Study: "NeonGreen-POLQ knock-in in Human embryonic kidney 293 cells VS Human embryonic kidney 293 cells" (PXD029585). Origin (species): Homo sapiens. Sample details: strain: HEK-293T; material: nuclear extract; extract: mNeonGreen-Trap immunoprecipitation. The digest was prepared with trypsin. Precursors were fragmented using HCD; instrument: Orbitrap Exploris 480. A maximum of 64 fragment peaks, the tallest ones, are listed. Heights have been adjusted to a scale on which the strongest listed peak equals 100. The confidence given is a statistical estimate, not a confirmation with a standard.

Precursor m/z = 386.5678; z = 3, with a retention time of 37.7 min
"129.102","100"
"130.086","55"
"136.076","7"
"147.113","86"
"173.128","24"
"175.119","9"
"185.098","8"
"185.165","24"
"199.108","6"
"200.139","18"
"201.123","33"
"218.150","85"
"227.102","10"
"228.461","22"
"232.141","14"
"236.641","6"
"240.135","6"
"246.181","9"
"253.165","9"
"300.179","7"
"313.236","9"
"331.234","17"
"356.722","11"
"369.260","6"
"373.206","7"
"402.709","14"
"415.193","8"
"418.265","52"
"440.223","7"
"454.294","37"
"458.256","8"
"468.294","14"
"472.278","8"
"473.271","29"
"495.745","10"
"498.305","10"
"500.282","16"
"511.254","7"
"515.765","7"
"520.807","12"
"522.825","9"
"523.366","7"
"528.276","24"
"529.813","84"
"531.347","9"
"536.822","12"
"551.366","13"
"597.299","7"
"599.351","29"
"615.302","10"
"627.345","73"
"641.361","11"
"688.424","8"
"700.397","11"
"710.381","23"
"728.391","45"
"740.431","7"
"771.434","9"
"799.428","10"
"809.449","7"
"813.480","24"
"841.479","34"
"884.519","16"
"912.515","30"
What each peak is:
| m/z | ion |
|---|---|
| 147.11 | y1 |
| 218.15 | y2 |
| 331.23 | y3 |
| 418.27 | y4 |
| 531.35 | y5 |
| 473.27 | y8^2 |
| 529.81 | y9^2 |
| 369.26 | b3 |
| 498.31 | b4 |
| 627.35 | b5 |
| 740.43 | b6 |
| 129.10 | y1-H2O |
| 130.09 | y1-NH3 |
| 200.14 | y2-H2O |
| 201.12 | y2-NH3 |
| 520.81 | y9-H2O^2 |
| 809.45 | b7-H2O |
| 185.17 | a2 |
| 599.35 | a5 |
| 415.19 | REE internal |
| 528.28 | LREE internal |
Peptide: VLREEISLAK
P(correct): 0.99
Mods: none
Molecular formula: C51H92N14O16
Precursor mass error: -0.0 ppm
Intensity explained: 57%
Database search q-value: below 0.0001
Protein's organism: Homo sapiens
Stretches of unproven order: none